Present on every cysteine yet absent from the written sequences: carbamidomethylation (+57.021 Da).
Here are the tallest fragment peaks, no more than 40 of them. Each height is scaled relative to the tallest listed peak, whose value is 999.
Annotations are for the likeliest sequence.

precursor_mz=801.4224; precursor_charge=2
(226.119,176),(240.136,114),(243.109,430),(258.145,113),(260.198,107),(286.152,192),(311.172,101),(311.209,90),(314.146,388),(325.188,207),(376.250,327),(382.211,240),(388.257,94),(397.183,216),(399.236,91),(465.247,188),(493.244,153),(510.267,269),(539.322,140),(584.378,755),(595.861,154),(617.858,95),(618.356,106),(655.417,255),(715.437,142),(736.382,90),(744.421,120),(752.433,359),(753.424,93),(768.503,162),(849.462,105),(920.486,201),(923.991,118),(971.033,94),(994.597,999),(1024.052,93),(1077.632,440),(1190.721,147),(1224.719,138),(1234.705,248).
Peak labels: y2 +IK at 260.198, y3 +Q at 388.257, y5 +PV at 584.378, y6 +A at 655.417, y7 +L at 768.503, y9 +PE at 994.597, b3 +AGN at 243.109, b4 +A at 314.146, y10-H3PO4 at 1077.632, y10-H3PO4++ at 539.322, y11-H3PO4 at 1190.721, y11-H3PO4++ at 595.861, b6-H3PO4 at 510.267, b10-H3PO4 at 920.486, a4 at 286.152, precursor-H3PO4++ at 752.433, internal-PVQ at 325.188
Leading candidate: AGNALT[+79.9663]PELAPVQIK
How sure: 99%
Modified residues: phosphorylation on T6
Elemental formula: C68H117N18O24P
Share of listed intensity explained: 62%
Protein's organism: Homo sapiens
Order not fixed by the main ion series: A1-N3, L5-T6, P7-E8, P11-V12, I14-K15

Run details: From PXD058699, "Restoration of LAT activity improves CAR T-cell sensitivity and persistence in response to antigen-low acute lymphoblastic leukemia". Biological source: Homo sapiens. The study asks why CD22BBz CAR T-cells respond poorly to antigen-low leukemia, using SILAC phosphoproteomics. CD22BBz CAR Jurkat cells were co-incubated for 15 minutes with NALM6 cells expressing wild-type or low CD22. Heavy and light CAR-Jurkat cells were mixed per replicate, with label-flip in two of four replicates. The sample: strain: Jurkat (CD22BBz CAR clone) co-incubated with NALM6; material: cells; time: 15 min co-incubation; extract: phosphopeptides (TiO2 and Fe-NTA enrichment); fraction: high pH fraction 11. Digestion of the proteins employed trypsin. Instrument and fragmentation method: Q Exactive HF-X, HCD.